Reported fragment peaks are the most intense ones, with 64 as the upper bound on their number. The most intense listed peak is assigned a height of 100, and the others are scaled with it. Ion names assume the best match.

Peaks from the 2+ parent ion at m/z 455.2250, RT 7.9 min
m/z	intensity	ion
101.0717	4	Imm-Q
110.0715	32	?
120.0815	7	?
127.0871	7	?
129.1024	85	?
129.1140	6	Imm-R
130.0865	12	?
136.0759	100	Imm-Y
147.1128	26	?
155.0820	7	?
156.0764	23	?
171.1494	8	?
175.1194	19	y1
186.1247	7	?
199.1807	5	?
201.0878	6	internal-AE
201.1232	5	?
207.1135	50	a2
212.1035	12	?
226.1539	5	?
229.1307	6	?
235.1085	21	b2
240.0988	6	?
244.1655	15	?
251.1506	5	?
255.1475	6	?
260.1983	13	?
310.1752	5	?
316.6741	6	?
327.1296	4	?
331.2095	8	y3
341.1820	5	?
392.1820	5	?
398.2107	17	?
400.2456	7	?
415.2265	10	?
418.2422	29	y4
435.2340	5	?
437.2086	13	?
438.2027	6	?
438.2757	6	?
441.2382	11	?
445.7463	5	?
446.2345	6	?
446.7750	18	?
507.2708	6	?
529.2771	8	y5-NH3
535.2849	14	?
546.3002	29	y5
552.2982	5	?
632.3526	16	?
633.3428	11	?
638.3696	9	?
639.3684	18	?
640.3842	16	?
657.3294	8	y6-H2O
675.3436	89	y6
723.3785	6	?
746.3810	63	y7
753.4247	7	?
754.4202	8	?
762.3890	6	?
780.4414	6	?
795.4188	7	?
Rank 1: YAEQSGVR (confidence 0.99)
Modifications: none; Formula: C38H60N12O14; Theoretical neutral mass: 908.4352 Da; Precursor error: +0.3 ppm; Intensity explained: 44%; Protein match: Nitrogenase iron protein (nifH, P0CW57); Position in protein: 171-178

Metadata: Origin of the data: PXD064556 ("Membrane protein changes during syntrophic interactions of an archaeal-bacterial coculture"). The study covers Nitratidesulfovibrio vulgaris str. Hildenborough and Methanococcus maripaludis S2. Experimental condition: treatment: monoculture; material: whole cells; medium: CCMA medium, anaerobic, 37 °C; time: stationary phase. Proteolysis: trypsin. Recorded with HCD fragmentation (instrument: Orbitrap Exploris 480).